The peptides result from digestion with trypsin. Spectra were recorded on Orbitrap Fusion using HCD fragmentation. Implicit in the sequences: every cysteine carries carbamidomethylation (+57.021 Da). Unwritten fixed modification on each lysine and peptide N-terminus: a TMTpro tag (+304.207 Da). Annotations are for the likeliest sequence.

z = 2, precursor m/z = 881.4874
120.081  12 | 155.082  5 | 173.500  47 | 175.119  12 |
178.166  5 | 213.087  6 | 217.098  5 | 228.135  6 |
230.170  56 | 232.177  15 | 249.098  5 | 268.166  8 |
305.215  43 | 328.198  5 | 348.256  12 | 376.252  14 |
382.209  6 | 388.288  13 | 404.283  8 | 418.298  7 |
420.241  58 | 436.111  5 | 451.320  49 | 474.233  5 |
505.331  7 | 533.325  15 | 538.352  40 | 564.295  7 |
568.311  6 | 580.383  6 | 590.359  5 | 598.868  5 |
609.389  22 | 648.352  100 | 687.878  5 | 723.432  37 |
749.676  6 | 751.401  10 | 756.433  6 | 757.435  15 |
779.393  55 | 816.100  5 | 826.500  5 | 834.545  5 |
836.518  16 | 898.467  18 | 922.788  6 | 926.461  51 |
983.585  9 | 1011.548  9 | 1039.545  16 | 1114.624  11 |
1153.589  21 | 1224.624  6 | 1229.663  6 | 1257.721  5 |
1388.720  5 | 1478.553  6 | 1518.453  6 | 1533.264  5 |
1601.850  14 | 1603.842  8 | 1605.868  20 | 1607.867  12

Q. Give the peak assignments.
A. 451.320 [y1], 538.352 [y2], 609.389 [y3], 723.432 [y4], 836.518 [y5], 983.585 [y6], 1114.624 [y7], 420.241 [b1], 533.325 [b2], 648.352 [b3], 779.393 [b4], 926.461 [b5], 1039.545 [b6], 1153.589 [b7], 1224.624 [b8], 505.331 [a2], 751.401 [a4], 898.467 [a5], 1011.548 [a6], 228.135 [internal IN], 120.081 [Imm-F], 305.215 [whole tag]

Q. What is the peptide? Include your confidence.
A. DLDMFINASK
Confidence: 99%